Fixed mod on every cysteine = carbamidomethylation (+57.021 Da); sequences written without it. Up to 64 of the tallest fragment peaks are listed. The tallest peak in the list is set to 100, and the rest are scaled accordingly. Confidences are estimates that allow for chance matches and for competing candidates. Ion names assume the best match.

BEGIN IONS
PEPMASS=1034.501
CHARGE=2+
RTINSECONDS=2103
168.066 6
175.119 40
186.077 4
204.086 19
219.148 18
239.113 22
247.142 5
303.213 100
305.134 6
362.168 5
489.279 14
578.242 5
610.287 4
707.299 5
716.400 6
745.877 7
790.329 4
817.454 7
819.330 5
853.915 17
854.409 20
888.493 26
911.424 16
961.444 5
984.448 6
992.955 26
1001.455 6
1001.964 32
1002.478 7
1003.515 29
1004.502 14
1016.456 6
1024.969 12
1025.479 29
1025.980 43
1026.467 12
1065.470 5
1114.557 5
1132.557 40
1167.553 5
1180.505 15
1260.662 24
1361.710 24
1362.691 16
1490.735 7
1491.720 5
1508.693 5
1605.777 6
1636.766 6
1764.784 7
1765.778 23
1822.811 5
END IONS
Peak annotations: 175.119 [y1]; 219.148 [a2]; 247.142 [b2]; 303.213 [y2]; 362.168 [b3]; 489.279 [y4]; 578.242 [b5]; 707.299 [b6]; 716.400 [y6]; 745.877 [y13^2]; 790.329 [b7-H2O]; 817.454 [y7]; 853.915 [y15^2]; 888.493 [y8]; 911.424 [y16^2]; 1003.515 [y9]; 1025.479 [parent-H2O^2]; 1025.980 [parent-NH3^2]; 1065.470 [b9]; 1114.557 [y10-H2O]; 1132.557 [y10]; 1180.505 [b10]; 1260.662 [y11]; 1361.710 [y12]; 1490.735 [y13]; 1605.777 [y14]; 1765.778 [b16]
Possible sequences:
1. FVDTDETKEDATNIADKR - firm, 99%
Explained intensity: 67%
Bond coverage: 14 of 17
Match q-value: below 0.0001
Protein: 5'-AMP-activated protein kinase subunit beta-1 (DPMN_093875, A0A9D4L4X5)
Taxon: Dreissena polymorpha

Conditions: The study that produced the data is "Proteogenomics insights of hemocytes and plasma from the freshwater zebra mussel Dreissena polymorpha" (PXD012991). Sample origin: Dreissena polymorpha. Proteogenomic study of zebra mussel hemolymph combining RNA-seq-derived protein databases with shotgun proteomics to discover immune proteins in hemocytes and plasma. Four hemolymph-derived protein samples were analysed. enzyme=trypsin. Spectrometer: Q Exactive.